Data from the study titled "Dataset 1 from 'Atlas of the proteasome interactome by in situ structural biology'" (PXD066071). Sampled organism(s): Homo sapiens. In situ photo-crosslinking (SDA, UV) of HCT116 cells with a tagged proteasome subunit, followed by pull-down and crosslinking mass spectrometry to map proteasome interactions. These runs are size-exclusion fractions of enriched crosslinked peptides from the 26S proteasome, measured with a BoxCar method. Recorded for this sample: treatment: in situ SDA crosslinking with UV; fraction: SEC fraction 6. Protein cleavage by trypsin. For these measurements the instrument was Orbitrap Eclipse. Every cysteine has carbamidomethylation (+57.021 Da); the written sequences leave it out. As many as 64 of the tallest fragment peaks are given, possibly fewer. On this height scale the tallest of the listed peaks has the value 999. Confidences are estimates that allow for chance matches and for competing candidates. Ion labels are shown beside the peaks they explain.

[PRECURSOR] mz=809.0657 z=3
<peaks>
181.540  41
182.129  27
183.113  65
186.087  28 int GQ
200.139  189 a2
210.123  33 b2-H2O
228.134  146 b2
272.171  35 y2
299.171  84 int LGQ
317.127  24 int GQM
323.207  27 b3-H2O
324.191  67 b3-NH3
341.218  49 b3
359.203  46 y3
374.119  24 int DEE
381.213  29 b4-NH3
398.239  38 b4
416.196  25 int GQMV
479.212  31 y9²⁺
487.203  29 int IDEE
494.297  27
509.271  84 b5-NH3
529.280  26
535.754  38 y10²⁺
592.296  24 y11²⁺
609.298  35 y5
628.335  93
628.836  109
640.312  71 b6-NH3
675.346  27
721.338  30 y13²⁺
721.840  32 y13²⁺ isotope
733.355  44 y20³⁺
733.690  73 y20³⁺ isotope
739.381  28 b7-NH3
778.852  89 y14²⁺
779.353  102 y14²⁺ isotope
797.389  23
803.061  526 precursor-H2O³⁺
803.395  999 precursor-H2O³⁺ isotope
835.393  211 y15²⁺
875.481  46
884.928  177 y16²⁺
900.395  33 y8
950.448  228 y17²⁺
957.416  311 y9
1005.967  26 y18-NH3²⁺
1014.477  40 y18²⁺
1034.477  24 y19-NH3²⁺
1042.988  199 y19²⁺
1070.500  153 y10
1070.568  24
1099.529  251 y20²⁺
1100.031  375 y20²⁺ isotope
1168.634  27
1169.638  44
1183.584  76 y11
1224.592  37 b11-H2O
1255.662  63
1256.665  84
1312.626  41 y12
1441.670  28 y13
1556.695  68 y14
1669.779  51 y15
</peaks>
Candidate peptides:
#1 QVLGQMVIDEELLGD[Dehydrated]GHSYSPR (85%)
Modified residues: dehydration on D15
Calculated mass: 2424.1744 Da
Share of listed intensity explained: 88%
Backbone bonds with an ion: 16 of 21
Order not fixed by the main ion series: Q1-V2, D15-H17, S18-Y19, P21-R22